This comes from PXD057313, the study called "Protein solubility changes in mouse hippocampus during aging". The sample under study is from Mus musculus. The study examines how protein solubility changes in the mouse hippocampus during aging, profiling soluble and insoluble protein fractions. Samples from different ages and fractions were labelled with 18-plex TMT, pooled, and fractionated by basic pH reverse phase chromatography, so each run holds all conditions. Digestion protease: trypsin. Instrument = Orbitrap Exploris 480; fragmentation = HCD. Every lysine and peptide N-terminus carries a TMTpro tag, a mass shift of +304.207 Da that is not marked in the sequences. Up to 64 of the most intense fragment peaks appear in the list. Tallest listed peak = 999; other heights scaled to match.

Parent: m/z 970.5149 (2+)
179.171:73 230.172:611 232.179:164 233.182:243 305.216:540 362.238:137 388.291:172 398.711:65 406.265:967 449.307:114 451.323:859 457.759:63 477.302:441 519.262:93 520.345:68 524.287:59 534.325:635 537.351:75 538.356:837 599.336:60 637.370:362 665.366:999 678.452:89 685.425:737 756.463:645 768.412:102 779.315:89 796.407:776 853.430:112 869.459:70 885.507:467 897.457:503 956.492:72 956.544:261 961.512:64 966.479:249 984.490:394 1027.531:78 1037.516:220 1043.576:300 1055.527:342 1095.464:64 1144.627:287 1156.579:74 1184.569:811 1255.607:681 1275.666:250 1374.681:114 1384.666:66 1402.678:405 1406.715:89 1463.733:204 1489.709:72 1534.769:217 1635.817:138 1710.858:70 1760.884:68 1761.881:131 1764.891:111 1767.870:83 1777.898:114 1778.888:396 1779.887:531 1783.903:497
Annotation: 451.323 y1 +K, 538.356 y2 +S, 685.425 y3 +F, 756.463 y4 +A, 885.507 y5 +E, 956.544 y6 +A, 1043.576 y7 +S, 1144.627 y8 +T, 1275.666 y9 +M, 1406.715 y10 +M, 1463.733 y11 +G, 1534.769 y12 +A, 406.265 b1 +T, 477.302 b2 +A, 534.325 b3 +G, 665.366 b4 +M, 796.407 b5 +M, 897.457 b6 +T, 984.490 b7 +S, 1055.527 b8 +A, 1184.569 b9 +E, 1255.607 b10 +A, 1402.678 b11 +F, 1489.709 b12 +S, 520.345 y2-H2O, 966.479 b7-H2O, 1037.516 b8-H2O, 1384.666 b11-H2O, 449.307 a2, 637.370 a4, 768.412 a5, 869.459 a6, 956.492 a7, 1027.531 a8, 1156.579 a9, 1374.681 a11, 961.512 parent-H2O 2+, 305.216 intact tag
First choice: TAGMMTSAEAFSK (very high, 99%)
PTMs: only the fixed ones | Mass error: +5.8 ppm | Explained intensity: 77% | Bonds covered: 12 of 12 | Source protein: Syntaxin-binding protein 5-like (Stxbp5l, Q5DQR4) | Protein positions: 1156-1168 | Observed mass: 1939.015 Da